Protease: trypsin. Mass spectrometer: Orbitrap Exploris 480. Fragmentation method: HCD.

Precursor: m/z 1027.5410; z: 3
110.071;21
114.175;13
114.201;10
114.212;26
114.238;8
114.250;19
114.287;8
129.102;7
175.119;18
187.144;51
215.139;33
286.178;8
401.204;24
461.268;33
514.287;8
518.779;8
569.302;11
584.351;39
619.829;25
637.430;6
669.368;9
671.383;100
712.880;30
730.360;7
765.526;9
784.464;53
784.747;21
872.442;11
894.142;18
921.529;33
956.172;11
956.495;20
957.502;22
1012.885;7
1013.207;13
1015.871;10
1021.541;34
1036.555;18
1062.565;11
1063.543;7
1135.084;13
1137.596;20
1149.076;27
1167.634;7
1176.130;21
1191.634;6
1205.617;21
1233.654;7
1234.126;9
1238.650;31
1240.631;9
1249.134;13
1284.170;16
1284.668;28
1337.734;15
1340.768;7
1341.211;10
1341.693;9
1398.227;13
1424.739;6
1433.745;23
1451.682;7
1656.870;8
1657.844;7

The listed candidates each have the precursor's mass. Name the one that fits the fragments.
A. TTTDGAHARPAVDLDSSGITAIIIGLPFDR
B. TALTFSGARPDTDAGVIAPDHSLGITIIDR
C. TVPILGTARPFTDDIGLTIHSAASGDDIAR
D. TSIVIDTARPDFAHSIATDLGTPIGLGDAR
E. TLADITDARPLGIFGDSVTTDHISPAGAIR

E
Matched ions (b and y): 1 for A, 3 for B, 1 for C, 4 for D and 34 for E.

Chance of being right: 99%
Peak assignments: 110.071 imm. H, 175.119 y1, 187.144 a2, 215.139 b2, 286.178 b3, 401.204 b4, 461.268 y9++, 514.287 b5, 518.779 y10++, 569.302 y11++, 584.351 y6, 619.829 y12++, 669.368 b13++, 671.383 y7, 712.880 y14++, 730.360 b7, 784.464 y8, 872.442 b17++, 921.529 y9, 957.502 b9, 1021.541 precursor-H2O+++, 1036.555 y10, 1062.565 y21++, 1137.596 y11, 1149.076 b22++, 1167.634 b11, 1176.130 y23++, 1205.617 b23++, 1233.654 y24++, 1238.650 y12, 1240.631 b24-NH3++, 1249.134 b24++, 1284.170 y25++, 1284.668 y25++ isotope, 1337.734 b13, 1398.227 y27++, 1424.739 y14, 1433.745 y28++, 1656.870 b16